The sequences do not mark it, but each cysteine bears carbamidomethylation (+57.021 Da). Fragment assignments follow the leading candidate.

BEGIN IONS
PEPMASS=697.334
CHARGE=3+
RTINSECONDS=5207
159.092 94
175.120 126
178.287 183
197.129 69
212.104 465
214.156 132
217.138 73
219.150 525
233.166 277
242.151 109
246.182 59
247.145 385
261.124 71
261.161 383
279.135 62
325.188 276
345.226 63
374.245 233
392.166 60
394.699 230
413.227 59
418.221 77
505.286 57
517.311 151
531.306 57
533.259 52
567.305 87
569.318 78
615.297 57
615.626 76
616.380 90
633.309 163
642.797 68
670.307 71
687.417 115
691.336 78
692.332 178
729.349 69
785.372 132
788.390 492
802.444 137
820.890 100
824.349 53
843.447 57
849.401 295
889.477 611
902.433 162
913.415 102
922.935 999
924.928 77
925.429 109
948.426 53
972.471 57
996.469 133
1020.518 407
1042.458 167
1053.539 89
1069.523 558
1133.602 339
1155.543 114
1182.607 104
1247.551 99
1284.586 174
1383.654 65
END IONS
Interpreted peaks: 175.120 -> y1 +R, 418.221 -> y3 +GW, 531.306 -> y4 +L, 691.336 -> y5 +C, 788.390 -> y6 +P, 394.699 -> y6^2, 902.433 -> y7 +N, 1247.551 -> y10 +SEE, 729.349 -> y12^2 +PI, 924.928 -> y15^2 +PYM, 242.151 -> b2 +QL, 633.309 -> b5 +PYM, 843.447 -> b7 +PI, 972.471 -> y16-H2O^2, 615.297 -> b5-H2O, 1284.586 -> b11-H2O, 214.156 -> a2, 392.166 -> internal PYM, 670.307 -> internal PISEEN, 159.092 -> imm. W, 925.429 -> y15^2 M+1
Possible sequences:
#1 QLPYMPISEENPCLGWR (very strong)
PTMs: only the fixed ones | Chemical formula: C93H140N24O27S2 | Calculated monoisotopic mass: 2088.9761 Da | Share of listed intensity explained: 23% | Bond coverage: 9 of 16 | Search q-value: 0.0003 | Protein match: Phosphoenolpyruvate-dependent phosphotransferase system (ptsP, P37177) | Location: 507-523 | Organism: Escherichia coli

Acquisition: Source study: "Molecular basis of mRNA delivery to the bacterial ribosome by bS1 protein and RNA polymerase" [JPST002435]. The specimen is from Escherichia coli. Sample details: fraction: peptide SEC fraction 10. The peptides result from digestion with trypsin. Spectra from Orbitrap Fusion Lumos, fragmentation method HCD.